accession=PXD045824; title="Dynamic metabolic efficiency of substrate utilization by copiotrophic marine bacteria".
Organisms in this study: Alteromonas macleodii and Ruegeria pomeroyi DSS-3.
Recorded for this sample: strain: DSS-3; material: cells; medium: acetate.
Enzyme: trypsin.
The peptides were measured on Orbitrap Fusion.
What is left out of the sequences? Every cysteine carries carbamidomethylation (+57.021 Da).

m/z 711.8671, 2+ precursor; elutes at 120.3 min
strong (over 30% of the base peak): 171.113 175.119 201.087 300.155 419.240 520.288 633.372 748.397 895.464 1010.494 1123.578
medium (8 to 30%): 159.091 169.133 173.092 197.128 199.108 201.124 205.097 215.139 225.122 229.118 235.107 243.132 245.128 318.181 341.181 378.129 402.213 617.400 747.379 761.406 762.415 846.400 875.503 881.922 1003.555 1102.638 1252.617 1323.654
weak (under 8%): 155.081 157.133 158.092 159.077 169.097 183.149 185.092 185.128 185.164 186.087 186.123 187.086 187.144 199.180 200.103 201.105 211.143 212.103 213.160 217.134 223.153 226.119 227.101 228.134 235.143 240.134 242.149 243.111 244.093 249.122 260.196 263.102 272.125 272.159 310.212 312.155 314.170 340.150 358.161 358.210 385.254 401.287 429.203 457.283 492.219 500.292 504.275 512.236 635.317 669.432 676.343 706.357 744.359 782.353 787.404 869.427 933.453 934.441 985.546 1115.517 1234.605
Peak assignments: 175.119 y1 +R, 419.240 y3 +PF, 520.288 y4 +T, 633.372 y5 +L, 748.397 y6 +D, 895.464 y7 +F, 1010.494 y8 +D, 1123.578 y9 +L, 1252.617 y10 +E, 1323.654 y11 +A, 171.113 b2 +VA, 300.155 b3 +E, 158.092 y1-NH3, 402.213 y3-NH3, 1234.605 y10-H2O, 272.159 a3, 173.092 internal AE-CO, 187.144 internal LT-CO, 197.128 internal LT-H2O, 199.108 internal TP, 201.087 internal AE, 201.124 internal LD-CO, 215.139 internal LT, 217.134 internal PF-CO, 225.122 internal EL-H2O, 229.118 internal LD, 235.107 internal DF-CO, 243.132 internal EL, 245.128 internal PF, 263.102 internal DF, 314.170 internal AEL, 340.150 internal ELD-H2O, 358.161 internal ELD, 378.129 internal DFD
Shortlist: {"VAELDFDLTPFR": "99%"}
Mods: none | Molecular formula: C66H99N15O20 | Theoretical neutral mass: 1421.7191 Da | Mass error: +0.4 ppm | Bond coverage: 10 of 11 | Protein's organism: Ruegeria pomeroyi | Neutral mass: 1421.720 Da | Order not shown by the fragments: P10-F11
Likely interfering peptide: LPVIFVIENNQYAMGTAQK (3+), giving 211.143 b2, 310.212 b3, 504.275 y5, 635.317 y6, 669.432 b6, 706.357 y7